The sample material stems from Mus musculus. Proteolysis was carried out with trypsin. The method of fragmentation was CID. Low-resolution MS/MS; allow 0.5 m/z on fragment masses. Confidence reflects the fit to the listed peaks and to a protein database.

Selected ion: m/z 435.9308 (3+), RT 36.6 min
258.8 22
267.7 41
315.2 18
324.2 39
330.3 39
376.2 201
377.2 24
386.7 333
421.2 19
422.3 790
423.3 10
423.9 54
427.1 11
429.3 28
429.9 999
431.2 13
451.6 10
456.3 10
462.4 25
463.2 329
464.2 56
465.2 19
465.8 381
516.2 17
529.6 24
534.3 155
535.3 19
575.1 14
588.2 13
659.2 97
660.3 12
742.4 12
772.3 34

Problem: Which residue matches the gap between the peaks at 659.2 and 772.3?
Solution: It works out to 113.1, which fits leucine or isoleucine (L/I) (residue mass 113.1).

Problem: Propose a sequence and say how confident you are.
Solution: [TMT6plex]-DGSVAIASK[TMT6plex]
Posterior probability: 99%

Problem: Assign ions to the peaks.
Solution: 267.7 y(3)++, 324.2 y(4)++, 330.3 b(5)++, 376.2 y(1), 377.2 y(1) isotope, 386.7 b(6)++, 422.3 b(7)++, 429.9 precursor-H2O+++, 463.2 y(2), 464.2 y(2) isotope, 465.8 b(8)++, 534.3 y(3), 535.3 y(3) isotope, 659.2 b(5), 660.3 b(5) isotope, 772.3 b(6)

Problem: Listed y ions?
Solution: y1, y2, y3 and y4.

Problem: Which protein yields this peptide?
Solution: Succinyl-CoA:3-ketoacid coenzyme A transferase 1, mitochondrial (Oxct1, Q9D0K2), residues 177 to 185.